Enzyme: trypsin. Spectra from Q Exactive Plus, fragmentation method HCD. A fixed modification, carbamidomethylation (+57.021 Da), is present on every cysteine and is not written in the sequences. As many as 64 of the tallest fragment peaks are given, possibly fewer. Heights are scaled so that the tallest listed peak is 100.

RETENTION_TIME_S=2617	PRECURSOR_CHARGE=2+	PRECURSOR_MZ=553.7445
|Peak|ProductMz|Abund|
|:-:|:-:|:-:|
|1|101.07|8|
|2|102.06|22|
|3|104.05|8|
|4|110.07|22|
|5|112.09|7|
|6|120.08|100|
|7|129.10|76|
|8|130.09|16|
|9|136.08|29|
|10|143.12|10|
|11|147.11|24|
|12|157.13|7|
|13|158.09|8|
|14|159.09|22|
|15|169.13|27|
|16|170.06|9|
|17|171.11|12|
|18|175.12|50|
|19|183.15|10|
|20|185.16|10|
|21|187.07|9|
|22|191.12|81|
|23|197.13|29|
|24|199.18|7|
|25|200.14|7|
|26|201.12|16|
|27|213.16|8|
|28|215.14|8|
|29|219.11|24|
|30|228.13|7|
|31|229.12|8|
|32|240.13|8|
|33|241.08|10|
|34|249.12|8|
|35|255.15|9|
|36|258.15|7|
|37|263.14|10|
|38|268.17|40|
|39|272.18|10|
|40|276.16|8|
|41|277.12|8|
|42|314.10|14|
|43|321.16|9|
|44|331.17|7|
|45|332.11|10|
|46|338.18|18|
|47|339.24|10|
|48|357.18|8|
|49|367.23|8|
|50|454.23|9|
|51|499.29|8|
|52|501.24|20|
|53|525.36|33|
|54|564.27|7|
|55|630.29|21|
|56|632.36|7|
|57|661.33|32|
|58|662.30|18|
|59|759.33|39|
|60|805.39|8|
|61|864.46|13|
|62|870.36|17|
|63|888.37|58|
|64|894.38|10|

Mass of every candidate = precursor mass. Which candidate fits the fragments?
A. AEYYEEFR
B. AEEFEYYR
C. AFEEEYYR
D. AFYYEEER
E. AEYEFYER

Selected: C, AFEEEYYR.

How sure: confident
Peak annotations:
102.06  immonium E
112.09  immonium R-NH3
120.08  immonium F
136.08  immonium Y
158.09  y1-NH3
175.12  y1
191.12  a2
219.11  b2
249.12  int FE-CO
277.12  int FE
321.16  y2-NH3
338.18  y2
501.24  y3
630.29  y4
759.33  y5
870.36  y6-H2O
888.37  y6